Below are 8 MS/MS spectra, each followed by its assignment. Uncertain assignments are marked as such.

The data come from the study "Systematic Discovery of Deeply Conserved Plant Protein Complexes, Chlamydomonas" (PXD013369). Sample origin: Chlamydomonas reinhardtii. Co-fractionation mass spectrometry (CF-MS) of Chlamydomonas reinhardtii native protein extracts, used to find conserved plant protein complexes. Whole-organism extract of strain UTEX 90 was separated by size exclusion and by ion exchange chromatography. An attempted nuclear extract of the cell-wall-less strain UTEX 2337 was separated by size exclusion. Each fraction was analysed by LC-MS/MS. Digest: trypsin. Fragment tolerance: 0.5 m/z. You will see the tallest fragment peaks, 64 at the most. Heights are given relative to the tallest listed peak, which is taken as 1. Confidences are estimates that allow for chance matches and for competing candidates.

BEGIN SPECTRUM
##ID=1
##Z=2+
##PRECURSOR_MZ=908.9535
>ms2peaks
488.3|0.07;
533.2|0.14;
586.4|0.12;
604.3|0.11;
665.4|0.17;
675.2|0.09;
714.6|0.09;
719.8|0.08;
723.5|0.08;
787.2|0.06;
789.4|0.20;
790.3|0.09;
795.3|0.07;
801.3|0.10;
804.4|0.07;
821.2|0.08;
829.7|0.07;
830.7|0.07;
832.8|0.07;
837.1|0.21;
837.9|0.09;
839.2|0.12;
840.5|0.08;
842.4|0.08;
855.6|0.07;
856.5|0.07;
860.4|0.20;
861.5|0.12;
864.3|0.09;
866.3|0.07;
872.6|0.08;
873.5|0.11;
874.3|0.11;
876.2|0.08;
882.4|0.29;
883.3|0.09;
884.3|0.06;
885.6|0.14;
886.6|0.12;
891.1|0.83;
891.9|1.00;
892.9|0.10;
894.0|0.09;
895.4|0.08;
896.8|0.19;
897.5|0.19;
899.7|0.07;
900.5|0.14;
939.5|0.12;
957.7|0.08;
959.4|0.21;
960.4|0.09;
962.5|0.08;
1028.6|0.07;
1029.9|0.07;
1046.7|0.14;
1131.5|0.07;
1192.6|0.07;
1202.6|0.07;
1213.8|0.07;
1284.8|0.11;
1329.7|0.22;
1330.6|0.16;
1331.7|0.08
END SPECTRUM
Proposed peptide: DISVSIATAVANAAGDEGR - 0.99
Mods: none; Explained intensity: 22%; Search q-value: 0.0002
Assigned peaks:
m/z 959.4: y(10)
m/z 860.4: y(9)
m/z 789.4: y(8)
m/z 533.2: y(5)
m/z 939.5: b(10)-18
m/z 861.5: y(9) M+1
m/z 1284.8: b(14)
m/z 604.3: y(6)
m/z 675.2: y(7)
m/z 960.4: y(10) M+1
m/z 790.3: y(8) M+1
m/z 957.7: b(10)
m/z 840.5: b(9)-18
m/z 1202.6: y(13)
m/z 1131.5: y(12)
m/z 1028.6: b(11)

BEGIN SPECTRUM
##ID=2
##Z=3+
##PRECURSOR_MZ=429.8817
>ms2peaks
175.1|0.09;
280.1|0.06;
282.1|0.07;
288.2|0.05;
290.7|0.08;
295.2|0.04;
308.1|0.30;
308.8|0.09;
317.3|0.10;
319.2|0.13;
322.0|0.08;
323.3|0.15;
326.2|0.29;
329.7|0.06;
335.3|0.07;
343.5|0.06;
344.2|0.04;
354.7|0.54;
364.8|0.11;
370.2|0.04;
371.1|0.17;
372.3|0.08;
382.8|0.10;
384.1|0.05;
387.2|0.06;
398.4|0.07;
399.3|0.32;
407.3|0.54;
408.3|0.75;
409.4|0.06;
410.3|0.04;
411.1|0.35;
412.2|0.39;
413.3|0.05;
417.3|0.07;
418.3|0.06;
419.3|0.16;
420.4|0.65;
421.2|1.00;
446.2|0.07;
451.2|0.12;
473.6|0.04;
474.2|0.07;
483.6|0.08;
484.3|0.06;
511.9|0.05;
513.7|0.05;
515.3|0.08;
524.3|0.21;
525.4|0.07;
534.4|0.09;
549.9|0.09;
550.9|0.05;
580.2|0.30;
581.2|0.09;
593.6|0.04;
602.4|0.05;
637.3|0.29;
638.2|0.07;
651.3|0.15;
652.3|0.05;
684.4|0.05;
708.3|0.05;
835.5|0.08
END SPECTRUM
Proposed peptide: HLSGEIAEEFR - 0.99
Mods: none; Explained intensity: 29%; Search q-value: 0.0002
Assigned peaks:
m/z 354.7: b(7)^2
m/z 580.2: y(4)
m/z 326.2: y(5)^2
m/z 637.3: b(6)
m/z 524.3: b(5)
m/z 419.3: b(8)^2
m/z 651.3: y(5)
m/z 319.2: b(6)^2
m/z 451.2: y(3)
m/z 317.3: y(5)-18^2
m/z 382.8: y(6)^2
m/z 175.1: y(1)
m/z 581.2: y(4) M+1
m/z 483.6: b(9)^2
m/z 638.2: b(6) M+1
m/z 525.4: b(5) M+1
m/z 708.3: b(7)
m/z 652.3: y(5) M+1

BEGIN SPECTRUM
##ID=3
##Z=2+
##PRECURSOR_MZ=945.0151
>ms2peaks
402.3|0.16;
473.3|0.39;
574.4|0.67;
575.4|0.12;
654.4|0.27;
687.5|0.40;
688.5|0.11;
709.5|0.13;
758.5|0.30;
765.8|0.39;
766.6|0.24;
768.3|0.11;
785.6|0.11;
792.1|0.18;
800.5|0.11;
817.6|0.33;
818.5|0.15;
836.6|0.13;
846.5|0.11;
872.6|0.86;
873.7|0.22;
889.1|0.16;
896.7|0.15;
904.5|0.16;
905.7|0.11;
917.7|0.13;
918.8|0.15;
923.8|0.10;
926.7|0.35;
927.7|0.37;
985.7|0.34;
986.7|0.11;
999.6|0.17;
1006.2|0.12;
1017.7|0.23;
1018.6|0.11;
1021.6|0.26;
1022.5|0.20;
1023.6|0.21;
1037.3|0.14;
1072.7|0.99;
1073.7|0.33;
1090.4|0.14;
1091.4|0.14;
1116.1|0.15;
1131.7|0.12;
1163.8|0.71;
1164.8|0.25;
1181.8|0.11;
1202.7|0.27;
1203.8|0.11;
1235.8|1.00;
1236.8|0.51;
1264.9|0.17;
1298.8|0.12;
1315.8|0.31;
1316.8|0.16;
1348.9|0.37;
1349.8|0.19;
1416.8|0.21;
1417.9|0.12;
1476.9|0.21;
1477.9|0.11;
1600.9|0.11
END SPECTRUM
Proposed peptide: AAAAQQLYSLNALTALNR - 0.99
Mods: none; Explained intensity: 66%; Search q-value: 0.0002
Assigned peaks:
m/z 1235.8: y(11)
m/z 1072.7: y(10)
m/z 872.6: y(8)
m/z 574.4: y(5)
m/z 1236.8: y(11) M+1
m/z 687.5: y(6)
m/z 473.3: y(4)
m/z 1348.9: y(12)
m/z 985.7: y(9)
m/z 817.6: b(8)
m/z 1073.7: y(10) M+1
m/z 1315.8: b(13)
m/z 758.5: y(7)
m/z 1202.7: b(12)
m/z 654.4: b(7)
m/z 1017.7: b(10)
m/z 873.7: y(8) M+1
m/z 1416.8: b(14)
m/z 1476.9: y(13)
m/z 1349.8: y(12) M+1
m/z 999.6: b(10)-18
m/z 1316.8: b(13) M+1
m/z 904.5: b(9)
m/z 402.3: y(3)
m/z 818.5: b(8) M+1
m/z 1417.9: b(14) M+1
m/z 575.4: y(5) M+1
m/z 1131.7: b(11)
m/z 1298.8: b(13)-17
m/z 1600.9: b(16)
m/z 1477.9: y(13) M+1
m/z 986.7: y(9) M+1
m/z 1203.8: b(12) M+1
m/z 688.5: y(6) M+1
m/z 1018.6: b(10) M+1
m/z 800.5: b(8)-17

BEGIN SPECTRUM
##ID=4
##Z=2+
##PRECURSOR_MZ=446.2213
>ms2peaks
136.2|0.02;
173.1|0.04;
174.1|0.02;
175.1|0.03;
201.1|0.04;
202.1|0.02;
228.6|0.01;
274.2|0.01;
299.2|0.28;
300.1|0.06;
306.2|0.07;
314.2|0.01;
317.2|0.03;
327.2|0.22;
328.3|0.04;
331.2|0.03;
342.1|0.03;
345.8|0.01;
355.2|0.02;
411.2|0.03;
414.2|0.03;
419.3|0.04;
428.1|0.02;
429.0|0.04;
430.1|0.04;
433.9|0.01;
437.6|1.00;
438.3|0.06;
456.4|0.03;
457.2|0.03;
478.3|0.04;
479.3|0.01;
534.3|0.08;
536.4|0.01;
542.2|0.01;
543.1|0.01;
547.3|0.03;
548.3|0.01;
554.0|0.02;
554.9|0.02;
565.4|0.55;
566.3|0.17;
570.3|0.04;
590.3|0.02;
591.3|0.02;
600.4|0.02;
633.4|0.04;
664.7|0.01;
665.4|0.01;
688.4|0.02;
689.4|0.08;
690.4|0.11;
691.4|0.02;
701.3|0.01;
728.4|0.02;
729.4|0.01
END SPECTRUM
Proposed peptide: YYSFGVR - 0.99
Mods: none; Explained intensity: 67%; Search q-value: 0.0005
Assigned peaks:
m/z 437.6: precursor-18^2
m/z 565.4: y(5)
m/z 299.2: a(2)
m/z 327.2: b(2)
m/z 566.3: y(5) M+1
m/z 689.4: a(6)
m/z 478.3: y(4)
m/z 331.2: y(3)
m/z 414.2: b(3)
m/z 547.3: y(5)-18
m/z 175.1: y(1)
m/z 728.4: y(6)
m/z 479.3: y(4) M+1
m/z 729.4: y(6) M+1

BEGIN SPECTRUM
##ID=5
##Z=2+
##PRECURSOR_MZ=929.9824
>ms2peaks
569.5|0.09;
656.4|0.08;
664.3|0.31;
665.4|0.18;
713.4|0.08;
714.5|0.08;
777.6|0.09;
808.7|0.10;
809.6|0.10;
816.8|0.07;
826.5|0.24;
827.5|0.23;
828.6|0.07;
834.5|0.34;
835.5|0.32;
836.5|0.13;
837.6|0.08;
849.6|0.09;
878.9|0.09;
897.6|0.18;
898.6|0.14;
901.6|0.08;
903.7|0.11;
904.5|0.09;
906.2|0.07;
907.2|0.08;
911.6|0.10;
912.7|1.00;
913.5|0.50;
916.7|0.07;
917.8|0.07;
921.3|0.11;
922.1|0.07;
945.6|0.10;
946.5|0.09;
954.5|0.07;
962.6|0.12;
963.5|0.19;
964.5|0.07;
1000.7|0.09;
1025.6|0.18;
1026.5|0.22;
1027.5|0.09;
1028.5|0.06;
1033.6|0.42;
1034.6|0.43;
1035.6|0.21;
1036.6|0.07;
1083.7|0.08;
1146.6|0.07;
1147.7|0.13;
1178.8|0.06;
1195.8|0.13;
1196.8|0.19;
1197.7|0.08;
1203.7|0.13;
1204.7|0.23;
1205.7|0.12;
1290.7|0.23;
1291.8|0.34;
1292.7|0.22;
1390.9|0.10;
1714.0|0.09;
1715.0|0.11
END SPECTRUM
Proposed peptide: GIIDAVSGIAQGLGDDMVK - 0.99
Mods: none; Explained intensity: 32%; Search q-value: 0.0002
Assigned peaks:
m/z 1033.6: y(10)
m/z 834.5: y(8)
m/z 664.3: y(6)
m/z 826.5: b(9)
m/z 1290.7: y(13)
m/z 897.6: b(10)
m/z 665.4: y(6) M+1
m/z 1025.6: b(11)
m/z 1195.8: b(13)
m/z 1203.7: y(12)
m/z 962.6: y(9)
m/z 921.3: precursor-18^2
m/z 945.6: y(9)-17
m/z 569.5: b(6)
m/z 777.6: y(7)
m/z 656.4: b(7)
m/z 713.4: b(8)
m/z 901.6: y(18)^2
m/z 1146.6: y(11)
m/z 1178.8: b(13)-17

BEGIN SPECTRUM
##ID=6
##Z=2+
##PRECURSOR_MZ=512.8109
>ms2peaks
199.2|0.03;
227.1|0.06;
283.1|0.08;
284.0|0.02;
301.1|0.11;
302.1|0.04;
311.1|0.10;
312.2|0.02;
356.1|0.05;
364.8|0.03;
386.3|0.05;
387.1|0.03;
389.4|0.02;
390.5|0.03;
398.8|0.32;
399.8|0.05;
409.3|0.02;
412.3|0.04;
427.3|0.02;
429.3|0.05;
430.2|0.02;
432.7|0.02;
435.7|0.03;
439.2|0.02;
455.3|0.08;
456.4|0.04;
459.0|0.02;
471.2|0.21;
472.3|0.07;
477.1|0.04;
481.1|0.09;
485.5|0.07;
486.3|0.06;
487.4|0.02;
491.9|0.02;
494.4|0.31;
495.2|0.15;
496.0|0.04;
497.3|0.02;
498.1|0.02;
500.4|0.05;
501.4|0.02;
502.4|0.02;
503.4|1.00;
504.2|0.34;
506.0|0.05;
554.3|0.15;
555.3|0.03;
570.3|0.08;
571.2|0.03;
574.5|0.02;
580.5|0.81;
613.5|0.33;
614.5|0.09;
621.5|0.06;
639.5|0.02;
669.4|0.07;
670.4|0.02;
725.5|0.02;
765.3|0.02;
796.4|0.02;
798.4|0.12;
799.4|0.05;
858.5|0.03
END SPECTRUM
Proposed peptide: LLEVVPAAGR - 0.99
Mods: none; Explained intensity: 34%; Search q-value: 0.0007
Assigned peaks:
m/z 503.4: precursor-18^2
m/z 471.2: y(5)
m/z 554.3: b(5)
m/z 798.4: y(8)
m/z 570.3: y(6)
m/z 455.3: b(4)
m/z 669.4: y(7)
m/z 472.3: y(5) M+1
m/z 227.1: b(2)
m/z 799.4: y(8) M+1
m/z 555.3: b(5) M+1
m/z 199.2: a(2)
m/z 571.2: y(6) M+1
m/z 670.4: y(7) M+1

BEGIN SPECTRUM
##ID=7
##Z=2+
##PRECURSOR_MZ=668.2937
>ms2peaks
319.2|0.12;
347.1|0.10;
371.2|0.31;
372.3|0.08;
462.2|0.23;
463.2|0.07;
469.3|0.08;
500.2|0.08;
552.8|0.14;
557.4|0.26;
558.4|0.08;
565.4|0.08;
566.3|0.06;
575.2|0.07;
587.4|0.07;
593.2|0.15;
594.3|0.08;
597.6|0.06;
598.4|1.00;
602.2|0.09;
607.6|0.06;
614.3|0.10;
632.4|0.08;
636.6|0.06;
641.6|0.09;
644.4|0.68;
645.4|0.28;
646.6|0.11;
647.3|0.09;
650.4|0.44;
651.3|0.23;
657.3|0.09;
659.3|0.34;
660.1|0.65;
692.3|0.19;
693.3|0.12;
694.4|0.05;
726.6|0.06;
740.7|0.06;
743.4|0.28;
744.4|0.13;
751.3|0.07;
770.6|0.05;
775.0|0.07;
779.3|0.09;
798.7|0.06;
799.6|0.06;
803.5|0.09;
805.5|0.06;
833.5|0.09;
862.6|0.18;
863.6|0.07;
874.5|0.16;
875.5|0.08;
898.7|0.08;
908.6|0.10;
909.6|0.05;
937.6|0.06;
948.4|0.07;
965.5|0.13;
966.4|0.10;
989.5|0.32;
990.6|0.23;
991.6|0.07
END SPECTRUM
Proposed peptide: C[Carbamidomethyl]WDMVSGEPVR - 0.99
Mods: carbamidomethylation on C1; Explained intensity: 47%; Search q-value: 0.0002
Assigned peaks:
m/z 644.4: y(6)
m/z 659.3: precursor-18^2
m/z 989.5: y(9)
m/z 371.2: y(3)
m/z 645.4: y(6) M+1
m/z 743.4: y(7)
m/z 557.4: y(5)
m/z 990.6: y(9) M+1
m/z 462.2: b(3)
m/z 692.3: b(5)
m/z 874.5: y(8)
m/z 593.2: b(4)
m/z 965.5: b(8)
m/z 744.4: y(7) M+1
m/z 319.2: a(2)
m/z 966.4: b(8) M+1
m/z 347.1: b(2)
m/z 779.3: b(6)
m/z 875.5: y(8) M+1
m/z 558.4: y(5) M+1
m/z 500.2: y(4)
m/z 463.2: b(3) M+1
m/z 575.2: b(4)-18
m/z 751.3: a(6)

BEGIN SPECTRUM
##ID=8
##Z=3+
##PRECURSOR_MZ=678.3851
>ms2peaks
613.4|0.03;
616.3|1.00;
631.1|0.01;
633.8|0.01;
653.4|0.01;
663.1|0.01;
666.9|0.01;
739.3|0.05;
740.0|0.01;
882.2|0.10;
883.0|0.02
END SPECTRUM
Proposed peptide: AAKPAAAAKPTPTPTATATPAK - 0.60
Assigned peaks:
m/z 882.2: y(19)^2